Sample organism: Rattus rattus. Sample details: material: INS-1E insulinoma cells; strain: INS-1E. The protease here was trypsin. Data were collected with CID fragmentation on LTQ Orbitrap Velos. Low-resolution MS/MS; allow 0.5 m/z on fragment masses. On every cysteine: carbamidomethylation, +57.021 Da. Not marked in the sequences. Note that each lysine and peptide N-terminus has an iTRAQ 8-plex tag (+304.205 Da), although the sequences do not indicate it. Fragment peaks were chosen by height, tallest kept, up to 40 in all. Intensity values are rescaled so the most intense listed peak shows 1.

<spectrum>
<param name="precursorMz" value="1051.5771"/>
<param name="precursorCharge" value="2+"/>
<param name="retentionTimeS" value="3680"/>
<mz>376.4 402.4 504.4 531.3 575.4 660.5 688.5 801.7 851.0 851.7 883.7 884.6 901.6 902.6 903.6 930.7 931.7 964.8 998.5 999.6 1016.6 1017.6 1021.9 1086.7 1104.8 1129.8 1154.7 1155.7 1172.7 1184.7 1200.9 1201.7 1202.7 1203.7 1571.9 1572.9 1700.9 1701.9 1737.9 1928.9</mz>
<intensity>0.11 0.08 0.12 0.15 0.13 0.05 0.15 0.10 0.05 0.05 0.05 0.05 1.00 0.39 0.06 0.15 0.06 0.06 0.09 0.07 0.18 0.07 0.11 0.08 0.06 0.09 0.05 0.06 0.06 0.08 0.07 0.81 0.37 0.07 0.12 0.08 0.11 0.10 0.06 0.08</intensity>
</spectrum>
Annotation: 402.4 (y3); 531.3 (y4); 901.6 (y8); 1016.6 (y9); 1172.7 (y10); 376.4 (b1); 504.4 (b2); 575.4 (b3); 688.5 (b4); 801.7 (b5); 930.7 (b6); 1086.7 (b7); 1201.7 (b8); 1571.9 (b12); 1700.9 (b13); 851.0 (b13^2+); 964.8 (b15^2+); 883.7 (y8-18); 884.6 (y8-17); 998.5 (y9-18); 1154.7 (y10-18); 1155.7 (y10-17); 1184.7 (b8-17); 902.6 (y8 isotope); 931.7 (b6 isotope); 1017.6 (y9 isotope); 1202.7 (b8 isotope); 1572.9 (b12 isotope); 1701.9 (b13 isotope)
Rank 1: AQALLERDGLAEEVQR (very high, 99%)
Modifications: only the fixed ones; Share of listed intensity explained: 86%; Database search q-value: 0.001; Protein: Alpha-internexin (Ina, P23565); Position in protein: 162-177; Observed mass: 2101.140 Da; Order taken from the database: G9-E12, V14-Q15